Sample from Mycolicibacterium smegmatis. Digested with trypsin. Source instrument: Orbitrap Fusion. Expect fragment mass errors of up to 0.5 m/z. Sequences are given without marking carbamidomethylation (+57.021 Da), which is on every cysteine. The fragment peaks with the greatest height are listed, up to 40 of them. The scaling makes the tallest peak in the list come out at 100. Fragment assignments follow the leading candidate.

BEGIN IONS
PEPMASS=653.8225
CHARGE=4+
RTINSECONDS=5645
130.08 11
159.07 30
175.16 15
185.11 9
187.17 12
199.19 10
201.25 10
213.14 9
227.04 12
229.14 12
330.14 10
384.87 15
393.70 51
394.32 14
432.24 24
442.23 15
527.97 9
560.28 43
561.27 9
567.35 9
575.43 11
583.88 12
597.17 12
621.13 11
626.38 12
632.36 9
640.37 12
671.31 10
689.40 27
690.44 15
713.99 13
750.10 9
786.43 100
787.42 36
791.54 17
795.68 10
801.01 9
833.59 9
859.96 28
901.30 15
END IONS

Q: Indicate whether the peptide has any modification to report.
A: None.

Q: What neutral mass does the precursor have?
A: Take the m/z, subtract 1.00728, multiply what remains by 4, and you get 2611.261 Da.

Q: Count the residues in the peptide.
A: 21 residues in total.

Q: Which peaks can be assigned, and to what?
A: 175.16 is y1; 432.24 is y3; 560.28 is y4; 689.40 is y5; 786.43 is y6; 393.70 is y6²⁺; 901.30 is y7; 597.17 is b4; 583.88 is b9²⁺; 640.37 is b10²⁺; 713.99 is b11²⁺; 229.14 is y2-NH3; 671.31 is y5-H2O; 442.23 is b3-H2O; 159.07 is imm(W); 561.27 is y4 isotope; 690.44 is y5 isotope; 787.42 is y6 isotope

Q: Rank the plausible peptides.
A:
- WSWHKPTQDLFATIDPEQWAR (confidence 99%)

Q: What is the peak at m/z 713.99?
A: m/z 713.99 is identified as b11²⁺, representing the first 11 residues (WSWHKPTQDLF), charge 2+.

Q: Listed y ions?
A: y1, y3, y4, y5, y6 and y7.

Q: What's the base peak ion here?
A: That's y6 at m/z 786.43, in other words the last 6 residues (PEQWAR), charge 1+.

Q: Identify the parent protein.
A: glycogen phosphorylase (MSMEG_4915, A0R1Y2), residues 29 to 49.